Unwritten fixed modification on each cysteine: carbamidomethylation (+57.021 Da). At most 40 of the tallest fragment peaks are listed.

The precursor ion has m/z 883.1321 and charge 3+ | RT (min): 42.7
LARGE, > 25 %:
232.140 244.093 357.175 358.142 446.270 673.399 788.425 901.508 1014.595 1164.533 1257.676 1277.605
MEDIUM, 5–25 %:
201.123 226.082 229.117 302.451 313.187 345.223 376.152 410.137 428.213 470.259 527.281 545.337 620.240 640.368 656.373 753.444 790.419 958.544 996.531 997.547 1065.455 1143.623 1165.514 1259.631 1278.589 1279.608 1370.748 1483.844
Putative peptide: EVM(+15.99)FDPSKDVLINELLDQVTLGR 0.90
Elemental formula: C116H191N29O39S
Monoisotopic mass: 2646.3575 Da
Error: +6.4 ppm
Share of listed intensity explained: 81%
Bonds covered: 14 of 22
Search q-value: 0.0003
From protein: Cell division control protein 53 (CDC53, Q12018)
Observed mass: 2646.374 Da
Order taken from the database: E1-V2, F4-D9, N13-E14, G22-R23
Peak identities: y2 at 232.140 | y3 at 345.223 | y4 at 446.270 | y5 at 545.337 | y6 at 673.399 | y7 at 788.425 | y8 at 901.508 | y9 at 1014.595 | y11 at 1257.676 | y12 at 1370.748 | y13 at 1483.844 | b2 at 229.117 | b3 at 376.152 | b9 at 1065.455 | b11 at 1277.605 | y6-17 at 656.373 | b3-18 at 358.142 | b5-18 at 620.240 | a2 at 201.123 | internal-NE-18 at 226.082 | internal-NE at 244.093 | internal-PSK at 313.187 | internal-INE at 357.175 | internal-M(+15.99)FD at 410.137 | internal-DPSK at 428.213 | internal-LINE at 470.259 | internal-PSKDV at 527.281 | internal-PSKDVL at 640.368

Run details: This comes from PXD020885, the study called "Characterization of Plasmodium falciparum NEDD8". The sample material stems from Saccharomyces cerevisiae. The sample: strain: BY4741; material: anti-HA immunoprecipitate of cell lysate; genotype: rub1 deletion expressing HA-tagged yeast Rub1; treatment: anti-HA immunoprecipitation; medium: YPD; extract: in-gel tryptic digest. Peptides were produced with trypsin as the protease. Mass spectrometer Q Exactive HF, fragmentation HCD.